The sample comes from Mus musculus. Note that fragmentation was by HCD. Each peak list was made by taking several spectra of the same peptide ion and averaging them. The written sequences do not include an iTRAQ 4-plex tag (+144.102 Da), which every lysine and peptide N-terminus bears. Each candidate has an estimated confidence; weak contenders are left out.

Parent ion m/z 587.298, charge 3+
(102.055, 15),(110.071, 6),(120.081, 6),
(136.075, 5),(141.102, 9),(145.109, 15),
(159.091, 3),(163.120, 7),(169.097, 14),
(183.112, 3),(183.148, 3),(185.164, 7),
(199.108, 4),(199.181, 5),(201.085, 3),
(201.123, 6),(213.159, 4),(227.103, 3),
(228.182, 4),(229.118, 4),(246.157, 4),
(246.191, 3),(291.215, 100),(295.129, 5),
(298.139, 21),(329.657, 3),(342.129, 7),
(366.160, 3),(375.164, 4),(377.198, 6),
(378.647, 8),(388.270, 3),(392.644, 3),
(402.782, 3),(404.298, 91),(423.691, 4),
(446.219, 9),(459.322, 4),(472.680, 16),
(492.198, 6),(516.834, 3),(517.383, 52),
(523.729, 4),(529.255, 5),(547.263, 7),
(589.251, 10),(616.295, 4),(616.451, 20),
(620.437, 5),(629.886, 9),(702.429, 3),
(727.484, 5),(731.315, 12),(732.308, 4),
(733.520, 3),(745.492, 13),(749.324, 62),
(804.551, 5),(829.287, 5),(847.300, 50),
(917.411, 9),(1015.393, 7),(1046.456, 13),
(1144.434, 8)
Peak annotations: 291.215 is y1, 404.298 is y2, 517.383 is y3, 616.451 is y4, 745.492 is y5, 246.157 is b1, 377.198 is b2, 847.300 is b6, 1015.393 is b8, 1144.434 is b9, 727.484 is y5-18, 446.219 is b3-98, 547.263 is b4-98, 749.324 is b6-98, 829.287 is b6-18, 917.411 is b8-98, 1046.456 is b9-98, 141.102 is int(PA-28), 169.097 is int(PA), 185.164 is int(VL-28), 201.085 is int(AE), 201.123 is int(EV-28), 213.159 is int(VL), 229.118 is int(EV), 298.139 is int(PAE), 102.055 is Imm-E, 145.109 is intact tag
Best match: TMS[Phospho]TSDPAEVLIK
Assignment confidence: 70%
Competing matches: TMSTS[Phospho]DPAEVLIK (prob. 15%); TMST[Phospho]SDPAEVLIK (prob. 10%)
Localization is not certain.
Protein match: Protein LYRIC (Mtdh, Q80WJ7)
Location: 489-501
Taxon: Mus musculus